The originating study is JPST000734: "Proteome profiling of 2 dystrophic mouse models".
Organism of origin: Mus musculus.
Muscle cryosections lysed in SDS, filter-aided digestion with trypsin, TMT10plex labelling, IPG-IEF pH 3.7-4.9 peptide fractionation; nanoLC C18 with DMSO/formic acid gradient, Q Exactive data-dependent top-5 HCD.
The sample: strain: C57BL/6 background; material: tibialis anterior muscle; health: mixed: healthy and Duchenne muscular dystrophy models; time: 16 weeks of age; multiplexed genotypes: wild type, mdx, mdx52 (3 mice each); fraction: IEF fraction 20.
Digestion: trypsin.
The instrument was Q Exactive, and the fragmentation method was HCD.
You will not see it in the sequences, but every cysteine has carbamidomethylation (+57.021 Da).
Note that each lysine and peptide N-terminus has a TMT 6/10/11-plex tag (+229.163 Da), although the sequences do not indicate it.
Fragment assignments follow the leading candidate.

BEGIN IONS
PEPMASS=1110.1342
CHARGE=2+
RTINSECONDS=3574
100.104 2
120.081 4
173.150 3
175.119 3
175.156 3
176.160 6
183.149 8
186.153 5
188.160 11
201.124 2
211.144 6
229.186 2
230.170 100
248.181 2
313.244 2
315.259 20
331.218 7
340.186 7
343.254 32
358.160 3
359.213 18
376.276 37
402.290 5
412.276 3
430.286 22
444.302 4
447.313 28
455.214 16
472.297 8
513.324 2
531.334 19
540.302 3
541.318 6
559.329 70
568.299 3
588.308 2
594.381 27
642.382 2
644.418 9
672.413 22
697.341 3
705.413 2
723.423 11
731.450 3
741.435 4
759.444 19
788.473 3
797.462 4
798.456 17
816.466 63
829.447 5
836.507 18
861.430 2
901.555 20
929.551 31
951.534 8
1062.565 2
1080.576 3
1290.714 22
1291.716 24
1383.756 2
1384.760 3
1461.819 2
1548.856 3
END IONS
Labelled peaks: immonium F 120.081, internal IP-CO 183.149, internal IS 201.124, internal IP 211.144, whole tag 230.170, a1 315.259, internal PLE 340.186, b1 343.254, internal LED 358.160, y1 376.276, a2 402.290, b2-H2O 412.276, b2 430.286, y2 447.313, internal PLED 455.214, a3 531.334, b3-H2O 541.318, b3 559.329, internal PLEDI 568.299, y3 594.381, a4 644.418, b4 672.413, internal PLEDIE 697.341, y4-H2O 705.413, y4 723.423, a5 731.450, b5-H2O 741.435, b5 759.444, a6 788.473, b6-H2O 798.456, b6 816.466, y5 836.507, a7 901.555, b7 929.551, y6 951.534, y7-H2O 1062.565, y7 1080.576, y9 1290.714, y9 iso1 1291.716, b11 1383.756, b11 iso1 1384.760
Candidates, best first: {"LSEISGIPLEDIEFAK": "99%"}
Modifications: only the fixed ones
Theoretical neutral mass: 2218.2502 Da
Precursor error: +1.6 ppm
Intensity explained: 87%
Bonds covered: 14 of 15
From protein: Ubiquitin carboxyl-terminal hydrolase 47 (Usp47, Q8BY87)
Order taken from the database: P8-L9